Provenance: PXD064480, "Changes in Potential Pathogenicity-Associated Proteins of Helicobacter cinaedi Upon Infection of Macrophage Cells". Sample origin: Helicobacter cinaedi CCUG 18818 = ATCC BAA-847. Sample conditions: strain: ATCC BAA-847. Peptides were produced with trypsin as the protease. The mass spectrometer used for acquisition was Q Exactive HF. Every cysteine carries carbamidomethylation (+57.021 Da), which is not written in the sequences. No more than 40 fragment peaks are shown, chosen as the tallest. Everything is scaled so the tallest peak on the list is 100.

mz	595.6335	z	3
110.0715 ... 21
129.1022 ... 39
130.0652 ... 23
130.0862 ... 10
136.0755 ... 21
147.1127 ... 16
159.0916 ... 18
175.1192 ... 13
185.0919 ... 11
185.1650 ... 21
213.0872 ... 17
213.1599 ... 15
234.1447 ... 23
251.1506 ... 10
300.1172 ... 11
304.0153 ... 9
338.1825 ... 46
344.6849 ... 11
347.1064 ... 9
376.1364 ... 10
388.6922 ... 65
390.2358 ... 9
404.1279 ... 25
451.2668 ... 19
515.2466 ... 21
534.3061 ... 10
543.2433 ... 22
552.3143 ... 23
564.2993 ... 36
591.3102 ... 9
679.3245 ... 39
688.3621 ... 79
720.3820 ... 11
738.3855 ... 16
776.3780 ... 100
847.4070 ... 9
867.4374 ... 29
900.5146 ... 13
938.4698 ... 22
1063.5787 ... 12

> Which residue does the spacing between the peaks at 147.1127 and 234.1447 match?
Observed 87.0320, residue mass 87.0320, matched to serine (S).

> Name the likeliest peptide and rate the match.
SIHITWEAAPDSSGVSK
Assignment confidence: 99%

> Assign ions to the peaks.
147.1127 y1; 234.1447 y2; 390.2358 y4; 564.2993 y6; 679.3245 y7; 776.3780 y8; 388.6922 y8++; 847.4070 y9; 338.1825 b3; 451.2668 b4; 552.3143 b5; 738.3855 b6; 867.4374 b7; 938.4698 b8; 129.1022 y1-H2O; 130.0862 y1-NH3; 515.2466 y11-H2O++; 534.3061 b5-H2O; 720.3820 b6-H2O; 185.0919 int. PD-CO; 213.0872 int. PD; 251.1506 int. IH; 300.1172 int. PDS; 543.2433 int. PDSSGV; 110.0715 imm(H); 159.0916 imm(W)

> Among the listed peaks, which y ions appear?
y1, y2, y4, y6, y7, y8 and y9.